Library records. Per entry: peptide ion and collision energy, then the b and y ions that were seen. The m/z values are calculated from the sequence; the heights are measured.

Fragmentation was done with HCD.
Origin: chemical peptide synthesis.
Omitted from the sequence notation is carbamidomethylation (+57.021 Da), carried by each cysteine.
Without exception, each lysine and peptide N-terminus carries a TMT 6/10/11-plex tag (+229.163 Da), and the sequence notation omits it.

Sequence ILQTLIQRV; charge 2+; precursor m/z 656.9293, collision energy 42
1039.6713,70 b7
970.6044,390 y8
911.6127,170 b6
857.5203,170 y7
798.5287,530 b5
729.4617,140 y6
685.4446,790 b4
628.4141,100 y5
598.3898,120 b8(2+)
584.3969,560 b3
515.3300,90 y4
456.3383,450 b2
402.2459,120 y3
343.2543,1000 b1
274.1874,150 y2
258.1686,10 y4(2+)
118.0863,30 y1

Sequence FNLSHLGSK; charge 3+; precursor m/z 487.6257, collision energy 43
857.5042,10 y6
828.4565,20 b5
770.4722,20 y5
691.3976,730 b4
633.4133,410 y4
604.3656,600 b3
520.3292,1000 y3
491.2816,950 b2
463.3078,220 y2
414.7319,20 b5(2+)
385.7397,20 y5(2+)
377.2386,270 b1
376.2757,200 y1
317.2103,10 y4(2+)

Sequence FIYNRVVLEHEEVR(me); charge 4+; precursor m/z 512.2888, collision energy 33
925.4738,20 y7
835.4547,40 y13(2+)
812.3897,30 y6
778.9126,30 y12(2+)
750.9299,70 b10(2+)
682.4004,1000 b9(2+)
653.3860,30 b3
617.8791,250 b8(2+)
586.9841,70 b12(3+)
561.3371,220 b7(2+)
557.3055,10 y13(3+)
546.2882,650 y4
543.9698,110 b11(3+)
511.8029,90 b6(2+)
500.9557,270 b10(3+)
490.3227,90 b2
463.2405,40 y7(2+)
462.2687,90 b5(2+)
417.2456,310 y3
406.6985,30 y6(2+)
377.2386,50 b1
342.1772,330 y5(2+)
288.2030,230 y2
189.1346,120 y1

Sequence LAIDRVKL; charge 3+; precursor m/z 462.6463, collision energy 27
642.4024,420 b4
588.4282,180 y3
527.3754,150 b3
522.3423,140 y7(2+)
489.3598,310 y2
449.2896,40 b6(2+)
430.2818,40 y5(2+)
414.2914,130 b2
399.7554,260 b5(2+)
372.7683,1000 y4(2+)
343.2543,50 b1
132.1019,80 y1

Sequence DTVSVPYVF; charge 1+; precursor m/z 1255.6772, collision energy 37
991.5298,30 b7
828.4664,30 b6
731.4137,190 b5
632.3453,1000 b4
545.3132,450 b3
525.2708,20 y4
446.2448,350 b2
345.1971,180 b1

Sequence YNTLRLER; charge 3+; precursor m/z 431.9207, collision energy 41
901.5214,10 y7
787.4785,10 y6
721.4082,80 b4
608.3242,360 b3
560.3217,60 b7(2+)
507.2765,800 b2
495.8003,20 b6(2+)
451.2643,100 y7(2+)
439.2583,130 b5(2+)
417.2456,570 y3
394.2429,160 y6(2+)
393.2336,730 b1
343.7190,70 y5(2+)
304.1616,220 y2
287.1770,10 y4(2+)
175.1190,1000 y1

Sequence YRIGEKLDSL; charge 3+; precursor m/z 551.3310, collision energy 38
990.5669,250 y7
848.4828,250 b5
804.5028,500 y5
717.4294,250 b8(2+)
424.7450,500 b5(2+)
275.1710,1000 b2(2+)
219.1339,1000 y2
132.1019,750 y1